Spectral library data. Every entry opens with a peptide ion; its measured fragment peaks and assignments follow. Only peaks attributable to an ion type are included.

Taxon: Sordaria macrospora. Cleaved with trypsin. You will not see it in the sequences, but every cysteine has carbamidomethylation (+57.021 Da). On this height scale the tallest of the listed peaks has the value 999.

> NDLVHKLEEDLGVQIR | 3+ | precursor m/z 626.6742
175.118 116 [y1]
202.082 121 [a2]
230.077 358 [b2]
237.134 99 [internal VH]
266.161 141 [internal HK]
288.202 42 [y2]
315.166 65 [a3]
326.133 42 [b3-17]
343.161 337 [b3]
350.220 48 [internal LVH]
416.261 187 [y3]
478.312 49 [internal LVHK]
515.330 170 [y4]
572.351 999 [y5]
579.286 56 [b5]
650.365 44 [y11(2+)]
685.434 453 [y6]
718.894 119 [y12(2+)]
800.463 260 [y7]
929.504 216 [y8]
1040.529 43 [y9-18]
1058.548 245 [y9]
1171.632 427 [y10]
1176.555 57 [b10-17]
1193.587 131 [b10]
1299.725 146 [y11]
Certainty: very high